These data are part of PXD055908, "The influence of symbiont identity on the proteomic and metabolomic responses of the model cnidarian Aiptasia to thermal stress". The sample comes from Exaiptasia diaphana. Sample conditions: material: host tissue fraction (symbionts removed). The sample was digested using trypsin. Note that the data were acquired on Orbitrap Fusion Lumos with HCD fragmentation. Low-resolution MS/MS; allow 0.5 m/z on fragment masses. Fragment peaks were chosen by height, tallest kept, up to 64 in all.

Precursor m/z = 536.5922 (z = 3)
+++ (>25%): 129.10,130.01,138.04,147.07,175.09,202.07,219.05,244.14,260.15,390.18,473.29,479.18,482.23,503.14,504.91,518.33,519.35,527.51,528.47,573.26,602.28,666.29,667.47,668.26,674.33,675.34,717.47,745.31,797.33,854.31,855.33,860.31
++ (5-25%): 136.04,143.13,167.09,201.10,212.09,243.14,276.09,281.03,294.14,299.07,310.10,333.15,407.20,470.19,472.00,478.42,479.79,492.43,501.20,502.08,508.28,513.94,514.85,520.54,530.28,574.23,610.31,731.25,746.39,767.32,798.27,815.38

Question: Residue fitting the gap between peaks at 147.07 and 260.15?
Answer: Between the peaks lies a gap of 113.08, matching leucine or isoleucine (L/I), for which the residue mass is 113.08.

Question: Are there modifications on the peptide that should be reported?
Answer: No, there is none to report.

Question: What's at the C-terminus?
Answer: That is lysine (K).

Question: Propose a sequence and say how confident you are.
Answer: SSVDEKDSAHYELK
Match probability: 99%

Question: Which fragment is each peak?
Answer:
147.07  y1
260.15  y2
482.23  y8++
717.47  y12++
175.09  b2
518.33  b5
731.25  b13++
129.10  y1-H2O
243.14  y2-NH3
610.31  y10++ or b11++
136.04  immonium Y

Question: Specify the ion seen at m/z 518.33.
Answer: The annotation at m/z 518.33 is b5, which stands for the first 5 residues (SSVDE), charge 1+.

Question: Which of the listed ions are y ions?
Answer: y1, y2, y8 and y12.

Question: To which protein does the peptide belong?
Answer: Uncharacterized protein (A0A913XCH2), residues 638 to 651; number of other genes with the same peptide: 1.

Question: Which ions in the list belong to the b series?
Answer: b2, b5 and b13.